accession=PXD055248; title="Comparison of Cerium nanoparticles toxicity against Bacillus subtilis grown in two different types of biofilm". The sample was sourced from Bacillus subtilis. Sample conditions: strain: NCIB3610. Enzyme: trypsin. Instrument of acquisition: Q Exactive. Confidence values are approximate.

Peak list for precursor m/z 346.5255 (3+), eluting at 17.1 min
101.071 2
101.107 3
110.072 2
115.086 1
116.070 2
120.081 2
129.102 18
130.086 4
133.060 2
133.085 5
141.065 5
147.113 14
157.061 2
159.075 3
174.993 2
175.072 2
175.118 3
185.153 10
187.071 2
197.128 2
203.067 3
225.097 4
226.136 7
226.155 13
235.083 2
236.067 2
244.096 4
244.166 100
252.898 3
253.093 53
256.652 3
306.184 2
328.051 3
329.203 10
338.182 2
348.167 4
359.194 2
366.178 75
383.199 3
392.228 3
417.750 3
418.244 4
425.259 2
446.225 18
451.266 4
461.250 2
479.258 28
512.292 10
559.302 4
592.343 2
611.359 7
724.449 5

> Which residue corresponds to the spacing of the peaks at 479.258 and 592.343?
Subtraction gives 113.085, which matches the residue mass of leucine or isoleucine (L/I) (113.084).

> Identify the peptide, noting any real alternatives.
{"DHIIISDPK": 0.99}

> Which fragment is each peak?
imm K at 101.11; imm H at 110.07; y1-H2O at 129.10; y1-NH3 at 130.09; y1 at 147.11; internal SD-CO at 175.07; internal SD at 203.07; a2 at 225.10; y2-H2O at 226.16; b2-H2O at 235.08; y2 at 244.17; b2 at 253.09; a3 at 338.18; b3-H2O at 348.17; y3 at 359.19; b3 at 366.18; y4 at 446.23; a4 at 451.27; b4-H2O at 461.25; b4 at 479.26; y5 at 559.30; b5 at 592.34
Probably mixed in: ADQLVSHLR, 3+, precursor 346.86. Ions: y1 at 175.12; b2 at 187.07; y3 at 425.26; y4 at 512.29; y5 at 611.36; y6 at 724.45